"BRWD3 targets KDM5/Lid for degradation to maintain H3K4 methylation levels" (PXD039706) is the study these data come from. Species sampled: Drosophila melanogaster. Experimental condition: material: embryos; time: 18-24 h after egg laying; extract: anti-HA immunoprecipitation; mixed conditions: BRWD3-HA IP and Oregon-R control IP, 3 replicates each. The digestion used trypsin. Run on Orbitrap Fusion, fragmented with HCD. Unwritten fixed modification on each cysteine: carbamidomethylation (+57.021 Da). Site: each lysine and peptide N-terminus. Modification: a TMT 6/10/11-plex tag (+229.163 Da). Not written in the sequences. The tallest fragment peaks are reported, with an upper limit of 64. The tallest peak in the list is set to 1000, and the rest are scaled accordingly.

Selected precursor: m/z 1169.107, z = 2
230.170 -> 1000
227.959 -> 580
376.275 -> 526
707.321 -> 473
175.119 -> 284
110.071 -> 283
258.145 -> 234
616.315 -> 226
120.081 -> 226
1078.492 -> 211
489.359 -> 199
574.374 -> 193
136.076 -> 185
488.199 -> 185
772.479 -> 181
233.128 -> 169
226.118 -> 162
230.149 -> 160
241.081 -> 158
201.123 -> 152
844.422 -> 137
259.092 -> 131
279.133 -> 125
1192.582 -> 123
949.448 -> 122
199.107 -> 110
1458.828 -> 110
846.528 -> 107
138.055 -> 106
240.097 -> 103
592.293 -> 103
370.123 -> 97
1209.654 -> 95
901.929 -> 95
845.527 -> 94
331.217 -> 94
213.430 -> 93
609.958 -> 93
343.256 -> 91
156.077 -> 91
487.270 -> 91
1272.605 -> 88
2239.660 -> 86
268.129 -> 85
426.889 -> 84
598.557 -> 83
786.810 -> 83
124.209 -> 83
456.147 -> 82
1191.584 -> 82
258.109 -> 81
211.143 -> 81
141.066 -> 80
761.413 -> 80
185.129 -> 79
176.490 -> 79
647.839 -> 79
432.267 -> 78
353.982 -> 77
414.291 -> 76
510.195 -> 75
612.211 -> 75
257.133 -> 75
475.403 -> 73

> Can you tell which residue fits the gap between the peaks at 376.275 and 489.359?
The spacing comes out at 113.084. That corresponds to leucine or isoleucine (L/I), residue mass 113.084.

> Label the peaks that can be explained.
y1 +K 376.275; y2 +L 489.359; y5 +EQV 845.527; b1 +T 331.217; b2 +T 432.267; b3 +C 592.293; b4 +D 707.321; b6 +IE 949.448; b7 +E 1078.492; b8 +I 1191.584; cleaved tag 230.170

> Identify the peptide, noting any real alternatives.
TTCDIEEIWDEQVLK
Certainty: confident, 99%

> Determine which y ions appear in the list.
y1, y2 and y5.

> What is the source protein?
Uncharacterized protein, isoform T (CG3950, M9PDW8), residues 3136 to 3150; it is shared, with other genes numbering 2.